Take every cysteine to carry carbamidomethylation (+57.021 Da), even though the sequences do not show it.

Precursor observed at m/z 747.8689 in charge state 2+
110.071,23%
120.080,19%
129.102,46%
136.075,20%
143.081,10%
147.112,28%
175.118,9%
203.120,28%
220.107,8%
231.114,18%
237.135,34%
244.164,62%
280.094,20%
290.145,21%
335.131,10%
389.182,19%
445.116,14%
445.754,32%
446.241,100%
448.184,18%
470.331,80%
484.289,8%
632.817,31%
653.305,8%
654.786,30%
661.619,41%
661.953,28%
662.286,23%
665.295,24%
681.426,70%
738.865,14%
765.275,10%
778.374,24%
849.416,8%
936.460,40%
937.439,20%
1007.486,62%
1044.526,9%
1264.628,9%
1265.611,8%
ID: MVTGVASALSSRYH(ox) [0.70]; alternatively none of these [0.30]
Observed mass: 1493.723 Da
Matched peaks:
| m/z | ion |
|---|---|
| 110.071 | immonium H |
| 136.075 | immonium Y |
| 203.120 | a2 |
| 231.114 | b2 |
| 335.131 | y2 |
| 389.182 | b4 |
| 632.817 | y12++ |
| 665.295 | y5 |
| 738.865 | precursor-H2O++ |
| 778.374 | y6 |
| 849.416 | y7 |
| 936.460 | y8 |
| 1007.486 | y9 |
| 1264.628 | y12 |

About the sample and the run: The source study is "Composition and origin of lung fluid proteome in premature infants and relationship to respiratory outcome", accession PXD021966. Organism: Homo sapiens. Sample conditions: material: tracheal aspirate; clinical group: intubated premature infant with lung injury. Peptides were produced with trypsin as the protease. Fragmentation was carried out by HCD, with Q Exactive as the instrument.